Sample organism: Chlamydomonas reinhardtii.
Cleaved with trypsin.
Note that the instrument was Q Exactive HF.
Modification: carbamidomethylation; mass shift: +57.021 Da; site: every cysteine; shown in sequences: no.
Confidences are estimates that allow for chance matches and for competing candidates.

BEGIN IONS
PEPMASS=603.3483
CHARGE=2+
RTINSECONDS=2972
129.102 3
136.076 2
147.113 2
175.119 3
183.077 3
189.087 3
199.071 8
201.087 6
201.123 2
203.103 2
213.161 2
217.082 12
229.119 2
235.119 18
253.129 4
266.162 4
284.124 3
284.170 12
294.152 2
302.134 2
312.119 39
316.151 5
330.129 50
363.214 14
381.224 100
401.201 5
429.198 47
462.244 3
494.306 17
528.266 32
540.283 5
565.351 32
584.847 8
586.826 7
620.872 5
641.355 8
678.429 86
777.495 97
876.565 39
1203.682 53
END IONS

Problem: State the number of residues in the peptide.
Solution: Number of residues: 11.

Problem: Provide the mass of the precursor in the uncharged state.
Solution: 1204.682 Da, the result of (m/z minus 1.00728) times 2.

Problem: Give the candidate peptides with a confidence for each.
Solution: (+42.01)-ASEVVLALPHK
ID confidence: 99%

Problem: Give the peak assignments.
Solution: 129.102 -> y1-18, 147.113 -> y1, 183.077 -> b2-18, 189.087 -> internal-SE-28, 199.071 -> internal-SE-18, 201.087 -> b2, 201.123 -> internal-EV-28, 213.161 -> internal-VL, 217.082 -> internal-SE, 229.119 -> internal-EV, 235.119 -> internal-PH, 266.162 -> y2-18, 284.170 -> y2, 302.134 -> a3, 312.119 -> b3-18, 316.151 -> internal-SEV, 330.129 -> b3, 363.214 -> y3-18, 381.224 -> y3, 401.201 -> a4, 429.198 -> b4, 494.306 -> y4, 528.266 -> b5, 565.351 -> y5, 641.355 -> b6, 678.429 -> y6, 777.495 -> y7, 876.565 -> y8